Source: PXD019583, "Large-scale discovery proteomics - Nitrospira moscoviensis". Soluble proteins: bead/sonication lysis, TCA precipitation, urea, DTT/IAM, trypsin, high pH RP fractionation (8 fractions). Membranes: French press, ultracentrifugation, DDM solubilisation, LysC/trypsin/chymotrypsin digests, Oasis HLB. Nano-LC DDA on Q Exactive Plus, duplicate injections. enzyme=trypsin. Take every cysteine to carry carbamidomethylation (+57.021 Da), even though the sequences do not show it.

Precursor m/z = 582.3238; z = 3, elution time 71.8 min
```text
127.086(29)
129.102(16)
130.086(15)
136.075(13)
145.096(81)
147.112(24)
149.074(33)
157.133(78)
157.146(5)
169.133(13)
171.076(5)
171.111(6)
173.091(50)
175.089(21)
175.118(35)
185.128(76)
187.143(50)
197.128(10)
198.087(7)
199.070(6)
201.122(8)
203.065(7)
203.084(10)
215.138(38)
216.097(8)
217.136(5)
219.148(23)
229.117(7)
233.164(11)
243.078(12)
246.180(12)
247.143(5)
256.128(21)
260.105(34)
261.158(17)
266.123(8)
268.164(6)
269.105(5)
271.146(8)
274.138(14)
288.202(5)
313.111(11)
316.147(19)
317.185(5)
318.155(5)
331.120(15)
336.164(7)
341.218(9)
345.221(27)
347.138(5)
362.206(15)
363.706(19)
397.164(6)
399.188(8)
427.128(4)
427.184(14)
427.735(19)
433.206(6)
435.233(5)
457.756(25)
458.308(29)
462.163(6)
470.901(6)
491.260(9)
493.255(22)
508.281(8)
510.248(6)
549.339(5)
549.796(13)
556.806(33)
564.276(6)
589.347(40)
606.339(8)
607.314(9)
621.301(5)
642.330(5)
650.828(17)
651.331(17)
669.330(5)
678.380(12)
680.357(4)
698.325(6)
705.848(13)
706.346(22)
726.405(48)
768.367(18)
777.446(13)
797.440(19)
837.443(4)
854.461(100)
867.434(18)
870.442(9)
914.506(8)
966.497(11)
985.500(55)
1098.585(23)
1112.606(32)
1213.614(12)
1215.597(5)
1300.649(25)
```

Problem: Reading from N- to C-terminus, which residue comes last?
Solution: K, lysine.

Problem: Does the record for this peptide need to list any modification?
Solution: Nope.

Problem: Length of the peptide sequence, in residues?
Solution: 16 residues long.

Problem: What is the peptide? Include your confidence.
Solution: TATLFVPTHVEGFVVK [99%]

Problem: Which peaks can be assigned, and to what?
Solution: {"y1-H2O": 129.102, "y1-NH3": 130.086, "a2": 145.096, "y1": 147.112, "b2": 173.091, "y2": 246.180, "b3-H2O": 256.128, "b3": 274.138, "int PTH-H2O": 318.155, "int PTH": 336.164, "int TLF": 362.206, "int VEGF": 433.206, "int VPTH": 435.233, "y8++": 457.756, "y9++": 508.281, "y5": 549.339, "y10++": 556.806, "int PTHVE": 564.276, "y11++": 606.339, "y6": 678.380, "y7": 777.446, "y8": 914.506, "y10": 1112.606}
Likely interfering peptide: IAMQSDLMGAHMLGIR (3+, m/z 581.96): y1 175.118, b2 185.128, y2 288.202, y3 345.221, y4 458.308, y5 589.347, y6 726.405, y7 797.440, y8 854.461, y9 985.500, y10 1098.585, y11 1213.614, y12 1300.649